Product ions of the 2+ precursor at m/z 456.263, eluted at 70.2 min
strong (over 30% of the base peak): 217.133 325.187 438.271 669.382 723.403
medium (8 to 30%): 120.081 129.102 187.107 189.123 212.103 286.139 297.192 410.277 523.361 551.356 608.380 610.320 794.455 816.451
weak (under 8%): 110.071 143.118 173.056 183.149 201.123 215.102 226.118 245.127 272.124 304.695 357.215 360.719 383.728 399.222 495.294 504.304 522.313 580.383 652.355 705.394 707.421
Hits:
1) PGGLLLGDVA (99%)
Chemical formula: C41H70N10O13; Calculated monoisotopic mass: 910.5124 Da; Matched intensity: 64%; Bond coverage: 6 of 9; Protein match: Peroxiredoxin-6 (PRDX6, P30041); Protein positions: 2-11; Order not fixed by the main ion series: P1-G3, V9-A10
Fragment matches: 173.056 int(GD); 187.107 int(DV-CO); 189.123 y2; 212.103 b3; 215.102 int(DV); 272.124 int(GDV); 286.139 y3-H2O; 297.192 a4; 325.187 b4; 399.222 int(LLGD); 410.277 a5; 438.271 b5; 523.361 a6; 551.356 b6; 580.383 a7; 608.380 b7; 705.394 b8-H2O; 723.403 b8

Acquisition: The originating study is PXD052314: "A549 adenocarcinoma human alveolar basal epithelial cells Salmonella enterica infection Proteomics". Species listed for the study: Escherichia coli and Homo sapiens. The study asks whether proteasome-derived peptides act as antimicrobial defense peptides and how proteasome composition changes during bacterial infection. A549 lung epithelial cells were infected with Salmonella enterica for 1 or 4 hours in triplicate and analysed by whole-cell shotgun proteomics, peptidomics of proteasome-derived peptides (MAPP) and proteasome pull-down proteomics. Experimental condition: strain: A549; material: cells. Enzyme field: none; sample not digested. MS instrument: Orbitrap Exploris 480 | fragmentation: HCD.